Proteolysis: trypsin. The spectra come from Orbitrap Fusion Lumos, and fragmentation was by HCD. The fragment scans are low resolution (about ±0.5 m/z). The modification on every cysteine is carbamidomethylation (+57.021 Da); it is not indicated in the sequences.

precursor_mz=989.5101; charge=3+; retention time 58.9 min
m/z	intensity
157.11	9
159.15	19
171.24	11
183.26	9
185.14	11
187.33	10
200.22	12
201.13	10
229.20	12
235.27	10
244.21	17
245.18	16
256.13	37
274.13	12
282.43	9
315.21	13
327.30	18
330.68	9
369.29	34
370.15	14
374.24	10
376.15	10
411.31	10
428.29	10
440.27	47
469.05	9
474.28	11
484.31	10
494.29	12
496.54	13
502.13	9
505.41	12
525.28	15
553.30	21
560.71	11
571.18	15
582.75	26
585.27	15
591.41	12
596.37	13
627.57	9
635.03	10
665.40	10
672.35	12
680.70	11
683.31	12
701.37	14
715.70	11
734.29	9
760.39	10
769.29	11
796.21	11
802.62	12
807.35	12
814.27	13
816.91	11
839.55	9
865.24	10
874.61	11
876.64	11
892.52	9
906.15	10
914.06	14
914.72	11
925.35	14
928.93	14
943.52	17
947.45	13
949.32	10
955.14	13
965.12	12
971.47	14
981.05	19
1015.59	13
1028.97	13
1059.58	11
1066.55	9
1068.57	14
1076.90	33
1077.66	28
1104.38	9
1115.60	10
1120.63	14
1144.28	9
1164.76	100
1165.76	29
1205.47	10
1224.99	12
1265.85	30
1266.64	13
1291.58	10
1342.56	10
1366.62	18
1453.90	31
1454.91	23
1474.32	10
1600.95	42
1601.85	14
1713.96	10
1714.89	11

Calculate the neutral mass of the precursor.
Mass (neutral) 2965.508 Da, computed as (m/z − 1.00728) × 3.

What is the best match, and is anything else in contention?
SSVLDQALPNDILFSTTPPYHSTLPPR (99%)

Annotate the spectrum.
y3 = 369.29, b5-H2O = 484.31, b7 = 701.37, y16(2+) = 914.06, y18(2+) = 1028.97, y19(2+) = 1076.90, y10 = 1164.76, y10+i = 1165.76, y11 = 1265.85, y13 = 1453.90, y13+i = 1454.91, y14 or b15 = 1600.95, y15 = 1713.96, y15+i = 1714.89

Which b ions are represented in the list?
b7.

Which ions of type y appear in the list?
y3, y10, y11, y13, y15, y16, y18 and y19.

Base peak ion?
The identity of the m/z 1164.76 peak is y10: the last 10 residues (PPYHSTLPPR), charge 1+.